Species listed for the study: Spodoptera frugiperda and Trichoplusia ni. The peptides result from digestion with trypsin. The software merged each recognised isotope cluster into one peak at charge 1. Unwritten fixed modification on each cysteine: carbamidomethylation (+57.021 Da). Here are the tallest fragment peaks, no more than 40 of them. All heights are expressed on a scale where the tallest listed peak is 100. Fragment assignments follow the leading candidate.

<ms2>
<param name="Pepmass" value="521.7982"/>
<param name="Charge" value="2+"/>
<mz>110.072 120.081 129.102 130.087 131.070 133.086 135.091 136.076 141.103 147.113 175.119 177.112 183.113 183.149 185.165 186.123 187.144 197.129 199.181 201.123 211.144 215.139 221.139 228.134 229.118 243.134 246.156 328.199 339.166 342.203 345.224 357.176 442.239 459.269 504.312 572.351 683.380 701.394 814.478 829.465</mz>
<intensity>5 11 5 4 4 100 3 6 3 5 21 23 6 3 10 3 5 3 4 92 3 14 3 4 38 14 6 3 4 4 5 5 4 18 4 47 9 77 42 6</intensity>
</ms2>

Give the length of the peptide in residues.
9 residues in total.

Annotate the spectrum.
| m/z | ion |
|---|---|
| 175.119 | y1 |
| 246.156 | y2 |
| 345.224 | y3 |
| 459.269 | y4 |
| 572.351 | y5 |
| 701.394 | y6 |
| 814.478 | y7 |
| 229.118 | b2 |
| 342.203 | b3 |
| 328.199 | y3-NH3 |
| 442.239 | y4-NH3 |
| 683.380 | y6-H2O |
| 201.123 | a2 |
| 215.139 | internal-IE-CO |
| 228.134 | internal-LN |
| 243.134 | internal-IE |
| 339.166 | internal-ELN-H2O |
| 357.176 | internal-ELN |

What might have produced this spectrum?
DLIELNVAR (99%)

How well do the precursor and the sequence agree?
The calculated m/z equals 521.7982; accordingly, the error equals 0.0 ppm.